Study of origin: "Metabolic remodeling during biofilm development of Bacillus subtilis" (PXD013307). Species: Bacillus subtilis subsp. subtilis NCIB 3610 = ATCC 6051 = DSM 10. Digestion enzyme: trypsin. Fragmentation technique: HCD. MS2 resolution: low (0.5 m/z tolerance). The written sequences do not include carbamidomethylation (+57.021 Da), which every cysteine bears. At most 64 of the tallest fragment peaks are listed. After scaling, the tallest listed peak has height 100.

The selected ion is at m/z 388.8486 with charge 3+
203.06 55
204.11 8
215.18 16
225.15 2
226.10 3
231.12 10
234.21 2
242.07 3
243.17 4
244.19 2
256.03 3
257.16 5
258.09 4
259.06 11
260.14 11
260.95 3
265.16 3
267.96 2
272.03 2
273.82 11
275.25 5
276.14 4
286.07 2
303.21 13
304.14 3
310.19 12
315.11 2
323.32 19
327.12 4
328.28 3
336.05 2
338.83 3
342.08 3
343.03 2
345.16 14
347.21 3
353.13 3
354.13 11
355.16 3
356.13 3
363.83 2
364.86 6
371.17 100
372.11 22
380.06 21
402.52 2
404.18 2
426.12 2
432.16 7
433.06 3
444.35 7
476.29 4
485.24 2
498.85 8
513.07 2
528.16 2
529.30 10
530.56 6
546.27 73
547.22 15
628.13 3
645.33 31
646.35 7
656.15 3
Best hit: NVM[Oxidation]REDEAGK
Est. probability: 99%
Modifications: oxidation on M3 | Formula: C45H77N15O19S | Calculated monoisotopic mass: 1163.5241 Da | Precursor mass error: -0.1 ppm | Share of listed intensity explained: 13% | Bond coverage: 4 of 9 | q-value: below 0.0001 | Protein: Glutamyl-tRNA(Gln) amidotransferase subunit C (gatC, O06492) | Position in protein: 61-70
Annotated peaks: 203.06 -> y4++, 259.06 -> b4++, 260.14 -> y5++, 275.25 -> y3, 404.18 -> y4